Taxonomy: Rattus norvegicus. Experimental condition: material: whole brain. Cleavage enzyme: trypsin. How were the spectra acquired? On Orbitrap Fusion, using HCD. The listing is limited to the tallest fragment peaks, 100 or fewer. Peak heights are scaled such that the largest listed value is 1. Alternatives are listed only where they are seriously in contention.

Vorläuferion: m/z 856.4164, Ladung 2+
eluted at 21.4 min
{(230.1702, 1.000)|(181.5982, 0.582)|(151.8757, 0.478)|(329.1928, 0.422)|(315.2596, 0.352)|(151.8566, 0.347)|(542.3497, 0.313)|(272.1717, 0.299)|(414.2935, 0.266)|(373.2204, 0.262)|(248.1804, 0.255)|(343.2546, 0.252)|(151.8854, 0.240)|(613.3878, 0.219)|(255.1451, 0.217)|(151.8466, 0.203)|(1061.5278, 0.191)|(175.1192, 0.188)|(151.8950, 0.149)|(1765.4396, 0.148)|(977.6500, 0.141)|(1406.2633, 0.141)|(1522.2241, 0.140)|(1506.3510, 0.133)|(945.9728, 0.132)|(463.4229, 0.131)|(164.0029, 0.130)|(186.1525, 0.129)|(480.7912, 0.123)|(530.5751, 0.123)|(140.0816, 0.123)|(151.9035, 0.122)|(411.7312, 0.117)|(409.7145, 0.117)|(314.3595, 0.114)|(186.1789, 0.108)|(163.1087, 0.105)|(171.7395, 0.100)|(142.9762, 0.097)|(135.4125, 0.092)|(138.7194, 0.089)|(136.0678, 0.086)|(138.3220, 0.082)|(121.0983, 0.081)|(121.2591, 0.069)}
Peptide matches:
  [TMT6plex]-LAQASC[Carbamidomethyl]SNYDTPR 99%
Modified residues: a TMT 6/10/11-plex tag on the N-terminus and carbamidomethylation on C6 | Chemical formula: C68[13C]4H115N20[15N]O25S | Share of listed intensity explained: 39% | Bonds covered: 8 of 12 | Protein match: Shisa family member 7 (Shisa7, D3ZPJ0) | Location: 126-138 | Taxon: Rattus norvegicus
Peak labels: y1 175.1192, whole tag 230.1702, y2-NH3 255.1451, y2 272.1717, a1 315.2596, b1 343.2546, y3 373.2204, b2 414.2935, b3 542.3497, b4 613.3878, b8 1061.5278